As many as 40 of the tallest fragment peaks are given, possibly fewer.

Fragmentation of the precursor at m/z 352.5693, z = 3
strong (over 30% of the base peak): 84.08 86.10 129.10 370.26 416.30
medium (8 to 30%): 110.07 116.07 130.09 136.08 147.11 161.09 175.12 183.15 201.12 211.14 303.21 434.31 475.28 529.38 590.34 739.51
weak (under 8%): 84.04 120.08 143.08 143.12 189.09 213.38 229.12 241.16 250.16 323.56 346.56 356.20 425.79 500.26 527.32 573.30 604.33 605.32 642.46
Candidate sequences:
#1 STKPLLIKR, probability 0.99
Mods: none | Monoisotopic mass: 1054.6863 Da | Precursor mass error: -0.2 ppm | Matched intensity: 60% | Cleavages seen: 7 of 8 | Precursor neutral mass: 1054.686 Da | Order not fixed by the main ion series: P4-L5
Ions assigned: 84.08 -> imm(K-17); 86.10 -> imm(L/I); 161.09 -> a2; 175.12 -> y1; 183.15 -> int PL-28; 189.09 -> b2; 211.14 -> int PL; 303.21 -> y2; 323.56 -> y8^3; 346.56 -> p-18^3; 370.26 -> y6^2; 416.30 -> y3; 425.79 -> y7-17^2; 434.31 -> y7^2; 527.32 -> b5; 529.38 -> y4; 739.51 -> y6

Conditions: Taxonomy: Maribacter sp. MAR_2009_72. Sample details: strain: MAR_2009_72 (DSM 29384); material: cells; medium: HaHa_100V with 0.3 g/L casamino acids; treatment: galactose; dose: 2 g/L; time: harvest at OD600 0.25. Enzymatic digestion was performed using trypsin. Recorded with HCD fragmentation (instrument: Q Exactive HF).